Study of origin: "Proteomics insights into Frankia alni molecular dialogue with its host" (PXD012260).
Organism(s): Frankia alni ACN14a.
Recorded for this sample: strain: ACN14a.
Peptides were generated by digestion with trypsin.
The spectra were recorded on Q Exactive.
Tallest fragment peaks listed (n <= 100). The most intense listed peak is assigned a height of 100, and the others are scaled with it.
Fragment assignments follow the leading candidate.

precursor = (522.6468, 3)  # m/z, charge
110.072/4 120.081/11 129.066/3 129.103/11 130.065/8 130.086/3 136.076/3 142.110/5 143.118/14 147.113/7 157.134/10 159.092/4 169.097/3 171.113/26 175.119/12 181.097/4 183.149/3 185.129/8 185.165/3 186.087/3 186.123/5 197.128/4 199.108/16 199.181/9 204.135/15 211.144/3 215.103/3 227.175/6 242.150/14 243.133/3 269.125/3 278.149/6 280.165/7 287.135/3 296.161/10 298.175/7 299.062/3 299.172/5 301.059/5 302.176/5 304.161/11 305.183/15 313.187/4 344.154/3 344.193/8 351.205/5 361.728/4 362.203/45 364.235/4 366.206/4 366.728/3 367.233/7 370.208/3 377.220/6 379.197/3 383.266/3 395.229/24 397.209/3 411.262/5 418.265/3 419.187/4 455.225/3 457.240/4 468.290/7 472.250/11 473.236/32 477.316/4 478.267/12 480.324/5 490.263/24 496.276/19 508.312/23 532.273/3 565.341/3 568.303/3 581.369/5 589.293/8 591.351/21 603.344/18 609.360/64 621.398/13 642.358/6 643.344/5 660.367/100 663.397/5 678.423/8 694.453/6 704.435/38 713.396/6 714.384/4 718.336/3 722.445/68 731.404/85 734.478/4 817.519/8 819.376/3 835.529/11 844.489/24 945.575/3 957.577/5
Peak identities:
- y1 +K, 147.113
- y2 +G, 204.135
- y3 +T, 305.183
- y4 +G, 362.203
- y5 +Q, 490.263
- y6 +L, 603.344
- y6++, 302.176
- y7 +G, 660.367
- y8 +A, 731.404
- y8++, 366.206
- y9 +L, 844.489
- y10 +L, 957.577
- b2 +TP, 199.108
- b3 +P, 296.161
- b4 +T, 397.209
- b5 +V, 496.276
- b6 +I, 609.360
- b7 +L, 722.445
- b8 +L, 835.529
- y1-H2O, 129.103
- y1-NH3, 130.086
- y2-H2O, 186.123
- y4-H2O, 344.193
- y5-H2O, 472.250
- y5-NH3, 473.236
- y7-H2O, 642.358
- y7-NH3, 643.344
- y8-H2O, 713.396
- y8-NH3, 714.384
- b2-H2O, 181.097
- b3-H2O, 278.149
- b4-H2O, 379.197
- b5-H2O, 478.267
- b6-H2O, 591.351
- b7-H2O, 704.435
- b8-H2O, 817.519
- b10-H2O, 945.575
- a2, 171.113
- a6, 581.369
- a7, 694.453
- internal AG, 129.066
- internal LA-CO, 157.134
- internal LA, 185.129
- internal QG, 186.087
- internal LQ, 242.150
- internal QGT-H2O, 269.125
- internal PTV-H2O, 280.165
- internal QGT, 287.135
- internal PTV, 298.175
- internal GLQ, 299.172
- internal QGTG, 344.154
- internal AGLQ, 370.208
- internal PPTV, 395.229
- internal PTVI, 411.262
- internal PPTVI, 508.312
- internal PPTVIL, 621.398
Candidate peptides:
1. TPPTVILLAGLQGTGK (prob. 0.99)
Modified residues: none
Calculated mass: 1564.9188 Da
Precursor error: -0.2 ppm
Share of listed intensity explained: 80%
Cleavages seen: 14 of 15
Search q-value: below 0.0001
Residues the ladder does not order: T1-P2
Likely co-fragmented peptide: IIHIWPFAGLDER [z=3] - y1 175.119, b2 227.175, y2 304.161, b3 364.235, y3 419.187, b4 477.316, y4 532.273, y5 589.293, b5 663.397